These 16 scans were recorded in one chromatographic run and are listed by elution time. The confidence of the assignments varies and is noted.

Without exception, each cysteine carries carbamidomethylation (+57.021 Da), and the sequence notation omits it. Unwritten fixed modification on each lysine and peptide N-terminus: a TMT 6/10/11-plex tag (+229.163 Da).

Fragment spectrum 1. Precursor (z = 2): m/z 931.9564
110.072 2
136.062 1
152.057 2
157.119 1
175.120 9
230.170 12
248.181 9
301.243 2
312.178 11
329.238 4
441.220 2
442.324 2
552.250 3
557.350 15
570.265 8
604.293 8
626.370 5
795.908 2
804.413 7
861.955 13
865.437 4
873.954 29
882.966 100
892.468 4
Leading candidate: VLDS[+79.9663]PSRLDEEHR picked at isotope +1 - very likely, 90% / VLDSPS[+79.9663]RLDEEHR picked at isotope +1 - long shot, 10%
The fragments leave the site open.
What each peak is, taking the likeliest candidate:
110.072 H immonium
175.120 y1
230.170 whole tag
301.243 a1
312.178 y2
329.238 b1
441.220 y3
442.324 b2
552.250 y4-H2O
557.350 b3
570.265 y4
604.293 y10-H3PO4^2+
626.370 b4-H3PO4

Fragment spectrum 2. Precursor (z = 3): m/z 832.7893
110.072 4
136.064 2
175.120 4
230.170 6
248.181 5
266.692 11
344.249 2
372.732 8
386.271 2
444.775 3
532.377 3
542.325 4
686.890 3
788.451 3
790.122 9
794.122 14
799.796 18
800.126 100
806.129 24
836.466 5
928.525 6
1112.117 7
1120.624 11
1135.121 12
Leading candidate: RSS[+79.9663]AIGIENIQEVQEKR picked at isotope +1 - toss-up, 60% / RS[+79.9663]SAIGIENIQEVQEKR picked at isotope +1 - long shot, 30%
The fragments leave the site open.
What each peak is, taking the likeliest candidate:
175.120 y1
230.170 whole tag
266.692 y2^2+
386.271 b1
444.775 y5^2+
532.377 y2
542.325 b3-H3PO4
686.890 y9^2+
799.796 p-H3PO4^3+
800.126 p-H3PO4^3+ isotope
836.466 y12^2+
928.525 y14^2+

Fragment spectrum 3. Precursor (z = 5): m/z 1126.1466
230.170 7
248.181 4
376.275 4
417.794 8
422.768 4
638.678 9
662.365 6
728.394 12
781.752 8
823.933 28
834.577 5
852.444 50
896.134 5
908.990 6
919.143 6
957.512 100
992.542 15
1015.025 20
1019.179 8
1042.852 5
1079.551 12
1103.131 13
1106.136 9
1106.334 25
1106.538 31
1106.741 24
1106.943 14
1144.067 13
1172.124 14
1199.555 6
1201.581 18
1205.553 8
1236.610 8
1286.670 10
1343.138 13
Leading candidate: QEKPVNGEDKGDSGVDTQNS[+79.9663]EGNADEEDPLGPNCYYDKTK picked at isotope +1 - toss-up, 55% / QEKPVNGEDKGDSGVDT[+79.9663]QNSEGNADEEDPLGPNCYYDKTK picked at isotope +1 - long shot, 10% / QEKPVNGEDKGDSGVDTQN[+0.9840]S[+79.9663]EGNADEEDPLGPNCYYDKTK - long shot, 5% / QEKPVNGEDKGDSGVDTQNS[+79.9663]EGN[+0.9840]ADEEDPLGPNCYYDKTK - long shot, 5%
What each peak is, taking the likeliest candidate:
230.170 whole tag
376.275 y1
417.794 y3^2+
422.768 b3^2+
638.678 y12^3+
662.365 b12^3+
728.394 b9^2+
781.752 b16^3+
823.933 y9^2+
834.577 y3
852.444 y10^2+
896.134 b19^3+
908.990 y11^2+
957.512 y12^2+
1015.025 y13^2+
1079.551 y14^2+
1144.067 y15^2+
1172.124 b16^2+
1201.581 y16^2+
1286.670 b18^2+

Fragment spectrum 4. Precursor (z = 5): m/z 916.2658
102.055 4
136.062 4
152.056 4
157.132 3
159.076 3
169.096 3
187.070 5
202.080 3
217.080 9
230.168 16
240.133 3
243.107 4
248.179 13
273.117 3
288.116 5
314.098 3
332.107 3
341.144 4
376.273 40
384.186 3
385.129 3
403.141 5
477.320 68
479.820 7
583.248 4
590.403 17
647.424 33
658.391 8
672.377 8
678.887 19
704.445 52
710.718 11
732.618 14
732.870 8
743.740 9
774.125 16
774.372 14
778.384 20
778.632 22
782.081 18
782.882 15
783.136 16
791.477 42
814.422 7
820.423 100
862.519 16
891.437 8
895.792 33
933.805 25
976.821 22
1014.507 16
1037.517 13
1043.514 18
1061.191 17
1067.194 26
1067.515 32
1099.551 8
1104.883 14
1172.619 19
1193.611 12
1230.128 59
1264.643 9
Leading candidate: SLVEPKEDEKGDDVDDPENQNSALADTDASGGLTK picked at isotope +1 - long shot, 30% / SLVEPKEDEKGDDVDDPENQN[+0.9840]SALADTDASGGLTK - long shot, 30% / SLVEPKEDEKGDDVDDPEN[+0.9840]QNSALADTDASGGLTK - long shot, 30% / SLVEPKEDEKGDDVDDPENQ[+0.9840]NSALADTDASGGLTK - long shot, 5%
Deamidation and a 13C precursor both add about 1 Da.
What each peak is, taking the likeliest candidate:
102.055 E immonium
159.076 internal-SA
187.070 internal-AD
202.080 internal-NS
217.080 internal-DT
230.168 whole tag
243.107 internal-NQ
273.117 internal-NSA
288.116 internal-ADT
314.098 internal-DTD-H2O
332.107 internal-DTD
341.144 internal-PEN
376.273 y1
403.141 internal-ADTD
477.320 y2
590.403 y3
647.424 y4
658.391 b4
672.377 b12^3+
678.887 b8^2+
704.445 y5
710.718 b13^3+
743.740 b14^3+
782.081 b15^3+
791.477 y6
820.423 b16^3+
862.519 y7
895.792 b18^3+
933.805 b19^3+
1014.507 b21^3+
1043.514 b22^3+
1067.194 b23^3+
1104.883 b24^3+
1172.619 b15^2+
1193.611 y10
1230.128 b16^2+
1264.643 y11

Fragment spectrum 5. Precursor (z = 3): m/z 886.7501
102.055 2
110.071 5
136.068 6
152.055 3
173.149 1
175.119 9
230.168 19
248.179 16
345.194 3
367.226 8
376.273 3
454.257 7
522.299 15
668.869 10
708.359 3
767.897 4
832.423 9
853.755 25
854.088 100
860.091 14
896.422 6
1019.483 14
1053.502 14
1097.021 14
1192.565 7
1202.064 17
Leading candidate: HSPTEDEES[+79.9663]AKAEADAYIR picked at isotope +1 - very likely, 90%
What each peak is:
102.055 E immonium
110.071 H immonium
175.119 y1
230.168 whole tag
367.226 b1
454.257 b2
522.299 y4
668.869 y10^2+
708.359 y6
767.897 y12-H3PO4^2+
832.423 y13-H3PO4^2+
853.755 p-H3PO4^3+
854.088 p-H3PO4^3+ isotope
896.422 b6
1019.483 b15-H3PO4^2+
1053.502 y17-H3PO4^2+
1097.021 y18-H3PO4^2+

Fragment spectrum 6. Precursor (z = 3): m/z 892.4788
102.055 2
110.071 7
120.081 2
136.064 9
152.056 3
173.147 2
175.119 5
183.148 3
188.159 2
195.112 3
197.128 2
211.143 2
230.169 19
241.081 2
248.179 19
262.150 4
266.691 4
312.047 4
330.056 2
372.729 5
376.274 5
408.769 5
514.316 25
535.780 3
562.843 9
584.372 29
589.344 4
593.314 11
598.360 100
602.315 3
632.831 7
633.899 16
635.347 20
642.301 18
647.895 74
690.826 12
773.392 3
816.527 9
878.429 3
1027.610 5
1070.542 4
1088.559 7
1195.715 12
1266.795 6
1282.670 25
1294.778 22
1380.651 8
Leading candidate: TQKPNPAVPPPLSSS[+79.9663]PLYSR picked at isotope +1 - likely, 75% / TQKPNPAVPPPLS[+79.9663]SSPLYSR picked at isotope +1 - long shot, 10% / TQKPNPAVPPPLSS[+79.9663]SPLYSR picked at isotope +1 - long shot, 10%
The fragments leave the site open.
What each peak is, taking the likeliest candidate:
175.119 y1
183.148 internal-PL-CO
195.112 internal-PP
197.128 internal-VP
211.143 internal-PL
230.169 whole tag
262.150 y2
408.769 b3^2+
514.316 b5^2+
562.843 b6^2+
593.314 y11-H3PO4^2+
598.360 b7^2+
635.347 y5
642.301 y11^2+
647.895 b8^2+
690.826 y12^2+
816.527 b3
878.429 y8-H3PO4
1088.559 y10-H3PO4
1195.715 b7
1266.795 a8
1282.670 y12-H3PO4
1294.778 b8
1380.651 y12

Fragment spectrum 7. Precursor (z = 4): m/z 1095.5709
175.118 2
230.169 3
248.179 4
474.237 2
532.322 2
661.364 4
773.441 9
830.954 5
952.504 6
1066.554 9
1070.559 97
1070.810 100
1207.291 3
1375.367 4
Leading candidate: EDKPKPVRDEYEYVS[+79.9663]DDGELKIDEFPIR picked at isotope +1 - long shot, 20% / EDKPKPVRDEY[+79.9663]EYVSDDGELKIDEFPIR picked at isotope +1 - long shot, 20% / EDKPKPVRDEYEY[+79.9663]VSDDGELKIDEFPIR picked at isotope +1 - long shot, 20%
The fragments leave the site open.
What each peak is, taking the likeliest candidate:
175.118 y1
230.169 whole tag
474.237 b2
532.322 y4
661.364 y5
773.441 y11^2+
830.954 y12^2+

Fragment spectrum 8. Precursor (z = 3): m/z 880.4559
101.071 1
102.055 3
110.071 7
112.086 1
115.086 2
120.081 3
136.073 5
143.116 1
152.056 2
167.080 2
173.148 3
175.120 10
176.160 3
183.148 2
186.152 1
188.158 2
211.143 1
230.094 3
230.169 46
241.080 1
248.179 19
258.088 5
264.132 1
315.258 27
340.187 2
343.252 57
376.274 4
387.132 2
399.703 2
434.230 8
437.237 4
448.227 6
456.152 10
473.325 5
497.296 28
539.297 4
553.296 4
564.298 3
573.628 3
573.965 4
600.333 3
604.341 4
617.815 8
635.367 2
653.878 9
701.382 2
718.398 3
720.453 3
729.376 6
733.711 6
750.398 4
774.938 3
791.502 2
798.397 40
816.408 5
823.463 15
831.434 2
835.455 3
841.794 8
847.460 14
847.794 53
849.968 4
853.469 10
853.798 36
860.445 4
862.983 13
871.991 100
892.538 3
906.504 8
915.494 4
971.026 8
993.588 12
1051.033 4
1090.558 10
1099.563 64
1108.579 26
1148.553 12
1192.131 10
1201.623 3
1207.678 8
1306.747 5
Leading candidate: IPCES[+79.9663]PPLEVVDTTASTKR picked at isotope +1 - near certain, 99%
What each peak is:
102.055 E immonium
112.086 R-NH3 immonium
175.120 y1
183.148 internal-PL-CO
211.143 internal-PL
230.094 internal-PC-CO
230.169 whole tag
258.088 internal-PC
315.258 a1
340.187 internal-PLE
343.252 b1
387.132 internal-PCE
437.237 internal-PPLE
497.296 y7^2+
600.333 b3
604.341 y9^2+
653.878 y10^2+
701.382 a4
718.398 y11^2+
720.453 y4
729.376 b4
774.938 y12^2+
798.397 b5-H3PO4
823.463 y13^2+
847.460 p-H3PO4^3+
847.794 p-H3PO4^3+ isotope
862.983 y14-H2O^2+
871.991 y14^2+
892.538 y6
906.504 y15-H3PO4^2+
971.026 y16-H3PO4^2+
993.588 y7
1051.033 y17-H3PO4^2+
1099.563 y18-H3PO4^2+
1148.553 y18^2+
1207.678 y9
1306.747 y10

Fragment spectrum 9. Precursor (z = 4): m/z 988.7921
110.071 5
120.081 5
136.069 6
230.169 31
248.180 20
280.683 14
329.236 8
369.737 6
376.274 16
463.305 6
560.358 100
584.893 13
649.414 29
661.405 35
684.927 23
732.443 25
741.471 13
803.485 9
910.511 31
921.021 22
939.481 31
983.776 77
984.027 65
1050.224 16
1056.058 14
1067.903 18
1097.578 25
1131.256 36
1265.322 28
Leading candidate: VLQQKLEAIEDDSVKETDSSSASAATPSK picked at isotope +1 - very likely, 90%
What each peak is:
230.169 whole tag
280.683 y3^2+
329.236 b1
376.274 y1
463.305 y2
560.358 y3
584.893 b6^2+
649.414 b7^2+
661.405 y4
684.927 b8^2+
732.443 y5
741.471 b9^2+
803.485 y6
910.511 b18^3+
921.021 b12^2+
984.027 p-H2O^4+
1050.224 b23^3+
1056.058 y17^2+
1097.578 b25^3+
1131.256 b26^3+

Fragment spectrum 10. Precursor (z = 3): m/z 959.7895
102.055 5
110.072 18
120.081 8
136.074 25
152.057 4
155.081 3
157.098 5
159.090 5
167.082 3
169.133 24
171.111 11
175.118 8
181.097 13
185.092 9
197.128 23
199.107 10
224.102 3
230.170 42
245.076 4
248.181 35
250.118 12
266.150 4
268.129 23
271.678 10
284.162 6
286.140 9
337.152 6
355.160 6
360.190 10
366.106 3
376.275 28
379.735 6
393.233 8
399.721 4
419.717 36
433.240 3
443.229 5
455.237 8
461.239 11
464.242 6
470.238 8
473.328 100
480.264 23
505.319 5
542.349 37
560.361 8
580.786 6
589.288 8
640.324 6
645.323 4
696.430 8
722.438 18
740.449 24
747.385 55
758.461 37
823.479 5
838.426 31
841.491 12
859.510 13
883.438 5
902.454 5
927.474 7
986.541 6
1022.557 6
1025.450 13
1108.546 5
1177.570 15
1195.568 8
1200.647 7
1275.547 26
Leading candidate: YSPTS[+79.9663]PTYS[+79.9663]PTSPVYTPTSPK picked at isotope +1 - long shot, 35% / YSPTS[+79.9663]PTYSPTS[+79.9663]PVYTPTSPK picked at isotope +1 - long shot, 30% / YSPTS[+79.9663]PTYSPTSPVYTPTS[+79.9663]PK picked at isotope +1 - long shot, 15%
The fragments leave the site open.
What each peak is, taking the likeliest candidate:
136.074 Y immonium
157.098 internal-SP-CO
167.082 internal-SP-H2O
169.133 internal-PV-CO
171.111 internal-PT-CO
181.097 internal-PT-H2O
185.092 internal-SP
197.128 internal-PV
199.107 internal-PT
230.170 whole tag
266.150 internal-SPV-H2O
268.129 internal-SPT-H2O
271.678 y3-H2O^2+
284.162 internal-SPV
286.140 internal-SPT
360.190 internal-PVY
366.106 internal-PTS[+79.9663]
376.275 y1
379.735 y5^2+
393.233 b1
461.239 internal-PVYT
473.328 y2
480.264 b2
542.349 y3-H2O
560.361 y3
645.323 internal-PTSPVY
740.449 y5-H2O
747.385 b5-H3PO4
758.461 y5
841.491 y6-H2O
859.510 y6
1025.450 b7-H2O
1108.546 b8-H3PO4
1275.547 b9-H3PO4

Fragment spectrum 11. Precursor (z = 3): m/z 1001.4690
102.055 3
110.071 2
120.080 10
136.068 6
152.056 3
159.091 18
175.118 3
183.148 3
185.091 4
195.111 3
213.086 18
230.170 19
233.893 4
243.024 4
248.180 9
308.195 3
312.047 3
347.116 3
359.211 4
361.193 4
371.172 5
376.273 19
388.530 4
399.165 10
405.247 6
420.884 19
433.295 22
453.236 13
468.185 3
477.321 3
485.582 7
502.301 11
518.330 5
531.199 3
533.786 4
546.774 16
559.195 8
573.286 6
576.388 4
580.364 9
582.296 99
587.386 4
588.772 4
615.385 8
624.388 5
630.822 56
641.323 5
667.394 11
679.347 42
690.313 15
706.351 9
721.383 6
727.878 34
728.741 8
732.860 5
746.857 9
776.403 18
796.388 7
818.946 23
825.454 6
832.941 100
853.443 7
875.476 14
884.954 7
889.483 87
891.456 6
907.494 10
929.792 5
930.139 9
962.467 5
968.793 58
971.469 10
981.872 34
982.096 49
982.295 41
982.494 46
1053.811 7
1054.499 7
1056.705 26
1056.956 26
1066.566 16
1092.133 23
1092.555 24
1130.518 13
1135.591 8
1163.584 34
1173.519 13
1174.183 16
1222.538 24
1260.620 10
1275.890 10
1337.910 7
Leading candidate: MGAQQDDGSDAPPGSPDWAGDVTRGQR picked at isotope +2 - toss-up, 55%
What each peak is:
159.091 W immonium
175.118 y1
230.170 whole tag
573.286 y10^2+
679.347 y12^2+
1260.620 y11

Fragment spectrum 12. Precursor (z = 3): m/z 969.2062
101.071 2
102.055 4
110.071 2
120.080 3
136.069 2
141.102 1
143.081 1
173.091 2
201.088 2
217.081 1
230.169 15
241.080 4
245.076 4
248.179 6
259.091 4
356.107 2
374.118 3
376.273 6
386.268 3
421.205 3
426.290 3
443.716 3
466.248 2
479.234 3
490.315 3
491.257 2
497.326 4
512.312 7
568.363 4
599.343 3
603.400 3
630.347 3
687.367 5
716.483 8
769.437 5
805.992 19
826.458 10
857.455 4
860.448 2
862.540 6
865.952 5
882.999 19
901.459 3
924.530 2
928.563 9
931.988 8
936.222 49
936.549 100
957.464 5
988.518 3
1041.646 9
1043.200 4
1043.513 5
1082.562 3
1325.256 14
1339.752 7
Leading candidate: RGSS[+79.9663]PGSLEIPKDLPDILNK picked at isotope +2 - toss-up, 40% / RGS[+79.9663]SPGSLEIPKDLPDILNK picked at isotope +2 - long shot, 35% / RGSSPGS[+79.9663]LEIPKDLPDILNK picked at isotope +2 - long shot, 20%
The fragments leave the site open.
What each peak is, taking the likeliest candidate:
102.055 E immonium
230.169 whole tag
376.273 y1
386.268 b1
490.315 y2
512.312 b3-H2O
599.343 b4-H3PO4
603.400 y3
716.483 y4
805.992 y10^2+
862.540 y11^2+
865.952 b12-NH3^2+
882.999 b13-H3PO4^2+
928.563 y6
931.988 b13^2+
1041.646 y7

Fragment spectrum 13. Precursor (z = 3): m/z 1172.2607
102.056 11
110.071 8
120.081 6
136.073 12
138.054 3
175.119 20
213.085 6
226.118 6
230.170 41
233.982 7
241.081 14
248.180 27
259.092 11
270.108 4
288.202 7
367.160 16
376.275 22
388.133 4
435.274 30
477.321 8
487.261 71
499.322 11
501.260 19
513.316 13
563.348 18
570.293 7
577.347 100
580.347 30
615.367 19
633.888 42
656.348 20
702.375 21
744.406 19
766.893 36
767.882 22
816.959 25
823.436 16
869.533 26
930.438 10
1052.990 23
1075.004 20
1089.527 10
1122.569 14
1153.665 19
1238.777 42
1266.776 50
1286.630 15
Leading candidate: RVVLGDGVQLPPGDYSTTPGGTLFSTT[+79.9663]PGGTR picked at isotope +2 - likely, 65% / RVVLGDGVQLPPGDYSTTPGGTLFS[+79.9663]TTPGGTR picked at isotope +2 - long shot, 10%
The fragments leave the site open.
What each peak is, taking the likeliest candidate:
120.081 F immonium
136.073 Y immonium
175.119 y1
230.170 whole tag
270.108 internal-PGD
367.160 internal-PPGD
435.274 b6^2+
487.261 y5
513.316 b8^2+
570.293 y6-H3PO4
577.347 b9^2+
633.888 b10^2+
766.893 y16-H3PO4^2+
816.959 b14^2+
869.533 b6
1075.004 y22-H3PO4^2+
1238.777 a10
1266.776 b10

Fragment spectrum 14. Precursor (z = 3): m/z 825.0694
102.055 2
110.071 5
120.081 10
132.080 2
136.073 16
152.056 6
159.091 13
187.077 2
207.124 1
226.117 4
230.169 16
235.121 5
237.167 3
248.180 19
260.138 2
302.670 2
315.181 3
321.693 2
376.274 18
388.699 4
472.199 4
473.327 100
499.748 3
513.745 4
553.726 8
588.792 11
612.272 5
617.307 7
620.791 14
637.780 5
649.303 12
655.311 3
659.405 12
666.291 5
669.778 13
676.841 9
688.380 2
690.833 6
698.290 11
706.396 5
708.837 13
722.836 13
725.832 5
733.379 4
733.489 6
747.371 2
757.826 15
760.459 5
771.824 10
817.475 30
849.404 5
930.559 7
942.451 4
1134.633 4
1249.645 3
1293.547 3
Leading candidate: RSSS[+79.9663]M[+15.9949]SYVDGFIGTWPK picked at isotope +1 - toss-up, 40% / RSS[+79.9663]SM[+15.9949]SYVDGFIGTWPK picked at isotope +1 - long shot, 30% / RS[+79.9663]SSM[+15.9949]SYVDGFIGTWPK picked at isotope +1 - long shot, 25%
The fragments leave the site open.
What each peak is, taking the likeliest candidate:
120.081 F immonium
136.073 Y immonium
159.091 W immonium
230.169 whole tag
237.167 y2^2+
315.181 b4-H3PO4^2+
321.693 y3-NH3^2+
376.274 y1
388.699 b5-H3PO4^2+
472.199 b6-H2O^2+
473.327 y2
513.745 b7-H3PO4^2+
553.726 b7-H2O^2+
612.272 b8^2+
620.791 b9-H3PO4^2+
649.303 b10-H3PO4^2+
659.405 y3
669.778 b9^2+
698.290 b10^2+
722.836 b11-H3PO4^2+
760.459 y4
771.824 b11^2+
817.475 y5
930.559 y6
1134.633 y8

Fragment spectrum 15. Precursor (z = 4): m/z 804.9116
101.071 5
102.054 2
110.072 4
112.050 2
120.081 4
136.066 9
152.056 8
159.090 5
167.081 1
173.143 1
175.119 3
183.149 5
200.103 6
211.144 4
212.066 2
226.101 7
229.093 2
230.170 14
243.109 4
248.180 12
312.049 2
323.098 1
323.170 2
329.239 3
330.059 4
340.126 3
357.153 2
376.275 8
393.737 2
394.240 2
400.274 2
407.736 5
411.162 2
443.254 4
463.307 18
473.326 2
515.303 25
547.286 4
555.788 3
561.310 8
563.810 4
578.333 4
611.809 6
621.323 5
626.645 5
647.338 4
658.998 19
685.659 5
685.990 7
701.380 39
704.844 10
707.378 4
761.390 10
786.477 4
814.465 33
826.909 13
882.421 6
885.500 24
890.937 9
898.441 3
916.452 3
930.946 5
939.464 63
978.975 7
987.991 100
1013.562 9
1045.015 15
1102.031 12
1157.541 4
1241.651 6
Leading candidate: VADWLAQNNPPQMLWERTEEDSK picked at isotope +1 - near certain, 99%
What each peak is:
101.071 Q immonium
102.054 E immonium
159.090 W immonium
200.103 internal-AQ
229.093 internal-NN
230.170 whole tag
243.109 internal-QN
323.170 internal-PPQ
329.239 b1
357.153 internal-QNN
376.275 y1
400.274 b2
463.307 y2
515.303 b3
547.286 y7^2+
561.310 y3-NH3
578.333 y3
611.809 y8^2+
626.645 y13^3+
658.998 y14^3+
701.380 b4
704.844 y9^2+
707.378 y4
761.390 y10^2+
814.465 b5
826.909 y11^2+
882.421 y12-NH3^2+
885.500 b6
890.937 y12^2+
930.946 y13-NH3^2+
939.464 y13^2+
978.975 y14-H2O^2+
987.991 y14^2+
1013.562 b7
1045.015 y15^2+
1102.031 y16^2+
1157.541 y17-NH3^2+
1241.651 b9

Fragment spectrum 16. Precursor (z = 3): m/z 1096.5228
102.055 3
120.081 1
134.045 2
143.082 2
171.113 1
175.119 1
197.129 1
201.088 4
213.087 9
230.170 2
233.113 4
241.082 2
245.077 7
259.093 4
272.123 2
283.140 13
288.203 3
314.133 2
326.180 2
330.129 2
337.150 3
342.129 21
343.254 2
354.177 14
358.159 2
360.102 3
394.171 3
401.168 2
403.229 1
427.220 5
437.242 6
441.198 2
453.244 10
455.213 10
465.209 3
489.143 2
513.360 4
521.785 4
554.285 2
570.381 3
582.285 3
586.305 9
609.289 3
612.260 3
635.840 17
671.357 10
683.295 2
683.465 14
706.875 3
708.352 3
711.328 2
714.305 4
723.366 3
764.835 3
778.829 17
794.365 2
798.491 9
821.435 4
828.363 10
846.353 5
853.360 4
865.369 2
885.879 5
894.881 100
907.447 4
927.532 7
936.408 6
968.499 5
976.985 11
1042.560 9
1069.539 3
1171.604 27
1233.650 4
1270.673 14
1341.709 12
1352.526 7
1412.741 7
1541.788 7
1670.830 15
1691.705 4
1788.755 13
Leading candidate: SYNNIFTTSNEEPDPDPVQELTYDLR picked at isotope +1 - likely, 70% / SYNNIFTTSN[+0.9840]EEPDPDPVQELTYDLR - long shot, 20%
Deamidation and a 13C precursor both add about 1 Da.
What each peak is, taking the likeliest candidate:
102.055 E immonium
120.081 F immonium
175.119 y1
230.170 whole tag
288.203 y2
403.229 y3
708.352 b4
723.366 y12^2+
821.435 b5
968.499 b6
1069.539 b7
1233.650 y10

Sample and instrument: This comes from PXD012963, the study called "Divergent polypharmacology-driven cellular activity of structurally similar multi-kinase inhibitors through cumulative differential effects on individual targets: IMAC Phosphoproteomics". The sample was prepared from Homo sapiens. Conditions of this sample: strain: NCI-H1155; material: cells; health: lung cancer cell line; dose: 1 µM; time: 3 h; extract: IMAC phosphopeptide enrichment; tmt channels: DMSO vehicle, foretinib, cabozantinib (duplicates each). Peptides were generated by digestion with trypsin. The data come from Q Exactive.